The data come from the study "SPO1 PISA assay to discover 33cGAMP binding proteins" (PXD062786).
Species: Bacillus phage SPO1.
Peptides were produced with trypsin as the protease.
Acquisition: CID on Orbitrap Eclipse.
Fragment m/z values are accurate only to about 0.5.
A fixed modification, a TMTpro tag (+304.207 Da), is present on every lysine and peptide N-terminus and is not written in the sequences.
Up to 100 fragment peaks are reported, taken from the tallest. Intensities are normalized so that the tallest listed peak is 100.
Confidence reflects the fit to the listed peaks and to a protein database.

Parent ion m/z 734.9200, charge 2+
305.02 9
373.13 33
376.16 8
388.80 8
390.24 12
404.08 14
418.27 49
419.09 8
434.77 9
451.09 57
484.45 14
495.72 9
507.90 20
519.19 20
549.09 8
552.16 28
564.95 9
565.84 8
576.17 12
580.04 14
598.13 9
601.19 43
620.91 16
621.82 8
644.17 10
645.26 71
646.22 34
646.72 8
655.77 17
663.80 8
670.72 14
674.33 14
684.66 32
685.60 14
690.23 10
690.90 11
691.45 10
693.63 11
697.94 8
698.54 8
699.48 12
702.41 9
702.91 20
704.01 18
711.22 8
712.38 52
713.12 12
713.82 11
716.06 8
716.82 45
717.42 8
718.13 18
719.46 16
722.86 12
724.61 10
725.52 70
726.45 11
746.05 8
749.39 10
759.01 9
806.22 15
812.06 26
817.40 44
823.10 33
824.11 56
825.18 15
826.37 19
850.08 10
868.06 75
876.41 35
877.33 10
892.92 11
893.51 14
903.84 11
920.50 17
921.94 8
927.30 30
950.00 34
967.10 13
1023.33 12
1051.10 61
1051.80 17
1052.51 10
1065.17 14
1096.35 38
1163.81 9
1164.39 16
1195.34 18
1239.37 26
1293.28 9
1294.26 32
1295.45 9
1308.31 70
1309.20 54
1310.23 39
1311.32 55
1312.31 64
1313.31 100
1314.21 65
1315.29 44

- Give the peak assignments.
    725.52 prec-H2O++
  1051.10 y9
  418.27 b1
  601.19 y5
  1096.35 b7
  950.00 y8
  373.13 y3
  519.19 b2
  1195.34 b8
  576.17 b3
  390.24 a1
  711.22 a4
  419.09 b1 isotope

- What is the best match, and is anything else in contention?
  1. LTGYEVEVVR, probability 99%

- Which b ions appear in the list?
  b1, b2, b3, b7 and b8.

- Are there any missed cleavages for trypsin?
  Zero missed sites.